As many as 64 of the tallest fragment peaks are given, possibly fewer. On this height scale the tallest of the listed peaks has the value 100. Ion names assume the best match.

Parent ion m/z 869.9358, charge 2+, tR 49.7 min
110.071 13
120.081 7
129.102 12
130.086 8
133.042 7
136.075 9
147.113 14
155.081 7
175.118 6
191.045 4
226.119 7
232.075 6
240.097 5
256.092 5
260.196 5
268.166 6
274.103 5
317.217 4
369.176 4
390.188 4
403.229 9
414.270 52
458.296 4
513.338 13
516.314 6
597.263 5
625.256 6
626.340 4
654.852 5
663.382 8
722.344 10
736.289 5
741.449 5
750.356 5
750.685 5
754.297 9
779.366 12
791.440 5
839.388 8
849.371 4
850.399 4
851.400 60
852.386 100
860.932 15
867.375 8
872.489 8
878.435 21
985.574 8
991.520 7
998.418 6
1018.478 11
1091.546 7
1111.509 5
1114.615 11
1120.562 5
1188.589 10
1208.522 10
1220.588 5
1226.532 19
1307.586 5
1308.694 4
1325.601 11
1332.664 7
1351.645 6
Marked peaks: 110.071 [immonium H], 129.102 [y1-H2O], 130.086 [y1-NH3], 147.113 [y1], 260.196 [y2], 268.166 [PGL internal], 317.217 [y3], 369.176 [DVPG internal], 414.270 [y4], 513.338 [y5], 597.263 [a6], 625.256 [b6], 626.340 [y11++], 654.852 [y12++], 736.289 [b7-H2O], 741.449 [y7], 754.297 [b7], 839.388 [a8], 849.371 [b8-H2O], 860.932 [p-H2O++], 867.375 [b8], 872.489 [y8], 985.574 [y9], 998.418 [b9], 1111.509 [b10], 1114.615 [y10], 1208.522 [b11-H2O], 1226.532 [b11], 1307.586 [b12-H2O], 1308.694 [y12], 1325.601 [b12]
Candidate: ETAEGHEIMLDVPGLK, probability 0.99
Elemental formula: C75H123N19O26S; Matched intensity: 43%; Bond coverage: 12 of 15; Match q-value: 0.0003; Order not shown by the fragments: E1-E4

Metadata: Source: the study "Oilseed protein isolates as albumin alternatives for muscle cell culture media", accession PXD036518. The sample: organism: Brassica napus; material: rapeseed protein isolate; extract: alkaline extraction, acid precipitation, soluble at pH 7.2, ultrafiltration 3 kDa. Protease used: trypsin. Spectra from Orbitrap Exploris 480, fragmentation method HCD.